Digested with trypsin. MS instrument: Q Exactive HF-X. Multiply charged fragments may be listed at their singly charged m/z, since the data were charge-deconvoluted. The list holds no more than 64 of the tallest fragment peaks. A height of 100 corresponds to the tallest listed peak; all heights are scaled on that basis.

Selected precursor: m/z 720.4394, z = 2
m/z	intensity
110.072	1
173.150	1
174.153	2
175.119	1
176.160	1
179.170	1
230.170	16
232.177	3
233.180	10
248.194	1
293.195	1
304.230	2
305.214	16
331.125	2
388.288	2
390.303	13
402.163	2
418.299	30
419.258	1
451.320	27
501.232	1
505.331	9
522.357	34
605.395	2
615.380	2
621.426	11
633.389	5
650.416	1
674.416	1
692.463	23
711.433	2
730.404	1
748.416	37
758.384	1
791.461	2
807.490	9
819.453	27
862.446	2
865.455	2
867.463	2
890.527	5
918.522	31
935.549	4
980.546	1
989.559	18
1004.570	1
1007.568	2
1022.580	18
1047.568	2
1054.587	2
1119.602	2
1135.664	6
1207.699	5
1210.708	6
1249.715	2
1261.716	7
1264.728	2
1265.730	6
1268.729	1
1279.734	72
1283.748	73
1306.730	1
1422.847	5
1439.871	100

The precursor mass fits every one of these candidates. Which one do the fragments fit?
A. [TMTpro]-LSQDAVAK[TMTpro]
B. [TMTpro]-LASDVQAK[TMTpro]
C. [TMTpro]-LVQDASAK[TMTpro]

A; [TMTpro]-LSQDAVAK[TMTpro]. The b and y ions that match come to 14 for A, 7 for B and 6 for C.

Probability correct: 0.99
Peak annotations:
451.32  y1
522.36  y2
621.43  y3
692.46  y4
807.49  y5
935.55  y6
1022.58  y7
418.30  b1
505.33  b2
633.39  b3
748.42  b4
819.45  b5
918.52  b6
989.56  b7
1004.57  y7-H2O
615.38  b3-H2O
730.40  b4-H2O
390.30  a1
605.40  a3
791.46  a5
890.53  a6
711.43  precursor-H2O^2+
1439.87  precursor
331.13  internal SQD
402.16  internal SQDA
305.21  whole tag